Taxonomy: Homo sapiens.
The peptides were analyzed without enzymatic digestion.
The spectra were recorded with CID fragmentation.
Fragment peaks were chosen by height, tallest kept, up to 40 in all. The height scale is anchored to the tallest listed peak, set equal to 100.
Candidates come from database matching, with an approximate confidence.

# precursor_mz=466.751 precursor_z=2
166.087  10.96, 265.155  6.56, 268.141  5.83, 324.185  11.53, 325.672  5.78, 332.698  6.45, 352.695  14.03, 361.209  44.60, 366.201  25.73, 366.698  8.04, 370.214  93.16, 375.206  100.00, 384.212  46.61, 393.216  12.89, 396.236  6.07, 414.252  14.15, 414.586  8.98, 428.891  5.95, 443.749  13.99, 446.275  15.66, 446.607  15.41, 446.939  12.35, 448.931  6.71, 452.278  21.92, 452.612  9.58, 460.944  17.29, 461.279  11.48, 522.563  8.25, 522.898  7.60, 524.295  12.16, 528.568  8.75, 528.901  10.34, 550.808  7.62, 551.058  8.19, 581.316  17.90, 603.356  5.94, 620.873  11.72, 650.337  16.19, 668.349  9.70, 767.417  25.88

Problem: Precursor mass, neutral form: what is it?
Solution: 931.487 Da, the result of (m/z minus 1.00728) times 2.

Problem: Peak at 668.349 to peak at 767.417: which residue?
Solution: Measured gap 99.068 versus residue mass 99.068: a match to valine (V).

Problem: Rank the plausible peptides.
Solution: [Gln->pyro-Glu]-QRKGAGSVF, near certain

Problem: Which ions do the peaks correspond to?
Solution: y(1) at 166.09, y(2) at 265.16, b(2) at 268.14, b(7)-H2O^2 at 325.67, b(8)-H2O^2 at 375.21, b(8)^2 at 384.21, b(3) at 396.24, b(5) at 524.30, b(6) at 581.32, b(7)-H2O at 650.34, b(7) at 668.35, b(8) at 767.42

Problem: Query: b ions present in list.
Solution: b2, b3, b5, b6, b7 and b8.